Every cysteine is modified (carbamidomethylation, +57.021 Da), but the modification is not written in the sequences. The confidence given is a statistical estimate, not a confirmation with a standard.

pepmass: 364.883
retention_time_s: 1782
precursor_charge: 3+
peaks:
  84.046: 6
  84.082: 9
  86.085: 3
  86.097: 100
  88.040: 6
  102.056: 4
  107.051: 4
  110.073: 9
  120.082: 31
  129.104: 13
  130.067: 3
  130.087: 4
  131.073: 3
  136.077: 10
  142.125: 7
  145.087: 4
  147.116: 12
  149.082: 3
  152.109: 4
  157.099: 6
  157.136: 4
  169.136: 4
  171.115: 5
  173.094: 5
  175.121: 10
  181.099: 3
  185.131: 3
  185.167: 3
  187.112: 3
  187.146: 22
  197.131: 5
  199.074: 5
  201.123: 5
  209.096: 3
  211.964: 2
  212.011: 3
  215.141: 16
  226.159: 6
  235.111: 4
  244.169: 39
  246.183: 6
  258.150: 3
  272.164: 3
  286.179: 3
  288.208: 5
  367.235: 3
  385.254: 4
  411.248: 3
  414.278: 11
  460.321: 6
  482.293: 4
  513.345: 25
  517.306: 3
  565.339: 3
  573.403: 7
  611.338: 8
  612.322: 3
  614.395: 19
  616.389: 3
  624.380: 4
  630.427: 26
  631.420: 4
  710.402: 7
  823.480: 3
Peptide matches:
- PTALVEAHVR (confidence 50%)
Identified fragments: 175.12 y1, 411.25 y3, 710.40 y6, 823.48 y7, 482.29 b5, 611.34 b6, 181.10 b2-H2O, 171.12 a2, 286.18 internal TAL, 84.05 immonium E-H2O, 86.10 immonium L/I, 102.06 immonium E, 110.07 immonium H

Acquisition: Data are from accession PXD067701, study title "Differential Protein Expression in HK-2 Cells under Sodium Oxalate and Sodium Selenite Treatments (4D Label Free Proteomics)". The biological material was derived from Homo sapiens. Recorded for this sample: strain: HK-2; material: cells; treatment: sodium oxalate. The digesting enzyme was trypsin. Measured on Q Exactive (HCD).